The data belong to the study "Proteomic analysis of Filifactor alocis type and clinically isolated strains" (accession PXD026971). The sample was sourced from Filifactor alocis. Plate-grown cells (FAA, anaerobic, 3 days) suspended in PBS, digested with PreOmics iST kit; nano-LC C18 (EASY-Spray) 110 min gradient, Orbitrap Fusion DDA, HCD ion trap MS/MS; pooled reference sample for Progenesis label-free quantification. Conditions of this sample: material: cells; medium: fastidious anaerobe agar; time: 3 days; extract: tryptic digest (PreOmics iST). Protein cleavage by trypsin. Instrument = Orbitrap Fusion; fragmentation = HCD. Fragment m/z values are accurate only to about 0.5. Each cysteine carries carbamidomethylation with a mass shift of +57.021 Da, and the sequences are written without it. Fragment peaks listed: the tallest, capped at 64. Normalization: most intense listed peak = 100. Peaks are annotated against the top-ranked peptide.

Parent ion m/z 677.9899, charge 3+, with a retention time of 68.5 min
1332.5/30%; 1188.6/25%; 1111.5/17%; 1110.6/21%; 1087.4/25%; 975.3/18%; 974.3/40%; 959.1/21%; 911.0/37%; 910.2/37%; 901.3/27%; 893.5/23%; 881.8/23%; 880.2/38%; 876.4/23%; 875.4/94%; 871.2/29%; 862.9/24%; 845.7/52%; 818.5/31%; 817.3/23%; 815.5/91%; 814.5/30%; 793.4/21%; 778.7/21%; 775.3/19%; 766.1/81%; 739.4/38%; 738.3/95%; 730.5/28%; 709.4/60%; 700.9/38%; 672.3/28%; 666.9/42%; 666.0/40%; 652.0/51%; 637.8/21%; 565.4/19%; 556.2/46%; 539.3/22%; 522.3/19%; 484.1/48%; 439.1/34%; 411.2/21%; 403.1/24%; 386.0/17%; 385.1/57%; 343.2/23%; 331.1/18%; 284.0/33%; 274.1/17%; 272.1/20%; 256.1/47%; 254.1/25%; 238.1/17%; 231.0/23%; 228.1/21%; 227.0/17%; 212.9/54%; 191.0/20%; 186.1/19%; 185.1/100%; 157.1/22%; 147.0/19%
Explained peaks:
mz,ion
147.0,y1
256.1,b3-H2O
274.1,b3
385.1,b4-H2O
386.0,b4-H2O isotope
403.1,b4
652.0,y11 2+
672.3,prec-H2O 3+
709.4,y12 2+
730.5,b7
738.3,y6
739.4,y6 isotope
766.1,y13 2+
815.5,y14 2+
875.4,y7
876.4,y7 isotope
880.2,y15 2+
959.1,y17 2+
974.3,y8
975.3,y8 isotope
1087.4,y9
1188.6,y10
Candidate peptides:
* DGTEVLDNTLVHPESYDK | 99%
Modifications: none | Formula: C87H134N22O34 | Monoisotopic mass: 2030.9433 Da | Precursor error: +2.3 ppm | Matched intensity: 43% | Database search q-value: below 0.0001 | Protein: Tex-like protein N-terminal domain protein (HMPREF0389_01347, D6GTA9) | Precursor neutral mass: 2030.948 Da | Order not fixed by the main ion series: G2-T3, P13-D17